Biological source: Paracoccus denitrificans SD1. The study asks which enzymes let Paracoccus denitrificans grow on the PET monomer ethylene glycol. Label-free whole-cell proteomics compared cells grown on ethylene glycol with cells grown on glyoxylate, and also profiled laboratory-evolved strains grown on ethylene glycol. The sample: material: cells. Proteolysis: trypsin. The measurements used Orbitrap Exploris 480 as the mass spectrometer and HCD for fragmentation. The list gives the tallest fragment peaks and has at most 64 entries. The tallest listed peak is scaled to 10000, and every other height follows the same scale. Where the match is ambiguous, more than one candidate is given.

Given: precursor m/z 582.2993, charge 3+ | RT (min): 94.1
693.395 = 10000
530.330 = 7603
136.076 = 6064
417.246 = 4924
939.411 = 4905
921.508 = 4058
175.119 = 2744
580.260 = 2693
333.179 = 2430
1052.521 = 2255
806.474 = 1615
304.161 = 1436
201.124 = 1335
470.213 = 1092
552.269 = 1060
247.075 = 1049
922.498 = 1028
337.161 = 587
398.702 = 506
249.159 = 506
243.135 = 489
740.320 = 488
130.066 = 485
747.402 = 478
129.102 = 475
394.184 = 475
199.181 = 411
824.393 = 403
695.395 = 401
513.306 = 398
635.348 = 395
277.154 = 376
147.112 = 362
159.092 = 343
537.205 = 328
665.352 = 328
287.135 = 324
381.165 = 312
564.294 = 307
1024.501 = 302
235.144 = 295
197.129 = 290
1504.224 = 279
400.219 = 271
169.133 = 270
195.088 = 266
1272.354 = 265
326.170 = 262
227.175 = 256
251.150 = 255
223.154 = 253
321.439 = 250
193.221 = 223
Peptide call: AQHGWIMDIYLLER
Reliability: almost certain
Runners-up: nothing close
Modified residues: none | Molecular formula: C80H121N21O21S | Calculated monoisotopic mass: 1743.8767 Da | Error: -0.3 ppm | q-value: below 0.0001 | From protein: Precorrin-6A synthase [deacetylating] (Pden_2542, A1B535) | Observed mass: 1743.876 Da | Residues whose order the peaks leave open: A1-H3, I6-M7
Peak identities: 136.076 [imm Y], 159.092 [imm W], 175.119 [y(1)], 195.088 [internal-HG], 199.181 [internal-LL-CO], 227.175 [internal-LL], 243.135 [internal-LE], 247.075 [internal-MD], 249.159 [internal-IY-CO], 277.154 [internal-IY], 287.135 [y(2)-NH3], 304.161 [y(2)], 337.161 [b(3)], 381.165 [internal-HGW], 394.184 [b(4)], 400.219 [y(3)-NH3], 417.246 [y(3)], 470.213 [b(8)^2], 513.306 [y(4)-NH3], 530.330 [y(4)], 552.269 [a(5)], 580.260 [b(5)], 693.395 [y(5)], 806.474 [y(6)], 824.393 [b(7)], 921.508 [y(7)], 939.411 [b(8)]